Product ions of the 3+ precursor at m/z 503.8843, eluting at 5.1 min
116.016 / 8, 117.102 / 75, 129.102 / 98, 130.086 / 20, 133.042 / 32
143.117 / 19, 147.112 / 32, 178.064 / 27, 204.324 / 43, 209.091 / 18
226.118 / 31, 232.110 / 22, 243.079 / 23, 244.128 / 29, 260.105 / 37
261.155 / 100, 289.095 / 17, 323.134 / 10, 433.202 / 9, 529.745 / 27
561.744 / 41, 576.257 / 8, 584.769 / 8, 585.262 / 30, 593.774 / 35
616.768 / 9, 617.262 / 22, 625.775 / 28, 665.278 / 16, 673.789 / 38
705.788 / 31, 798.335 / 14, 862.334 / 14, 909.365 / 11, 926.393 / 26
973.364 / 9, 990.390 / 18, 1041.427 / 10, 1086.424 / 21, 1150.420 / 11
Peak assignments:
ion	m/z
y1	147.112
y2	261.155
y4	433.202
y10++	561.744
y11++	625.775
y12++	705.788
b2	260.105
y1-H2O	129.102
y1-NH3	130.086
y2-NH3	244.128
y10-CH4SO++	529.745
y11-CH4SO++	593.774
y11-H2O++	616.768
y11-NH3++	617.262
y12-CH4SO++	673.789
a2	232.110
immonium C(cam)	133.042
Possible identities:
1) VC(cam)QGEREM(ox)AGDNK | 0.99
Calculated mass: 1508.6348 Da
Mass error: -2.5 ppm
Matched intensity: 57%
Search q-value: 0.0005
Protein: Stress-70 protein, mitochondrial (Hspa9, P38647)
Order not fixed by the main ion series: G4-A9, G10-D11

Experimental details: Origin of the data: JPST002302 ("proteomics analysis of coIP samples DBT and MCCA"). Taxon: Mus musculus. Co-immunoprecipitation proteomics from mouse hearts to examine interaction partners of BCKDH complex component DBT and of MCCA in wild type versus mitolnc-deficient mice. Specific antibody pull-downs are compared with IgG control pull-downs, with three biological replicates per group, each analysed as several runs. Heart lysates in RIPA buffer immunoprecipitated with anti-DBT, anti-MCCA or IgG on protein G beads; tryptic peptides analysed label-free by nanoLC C18 on Q Exactive HF, positive ESI, data-dependent acquisition. Digest: trypsin. Fragmentation used: HCD.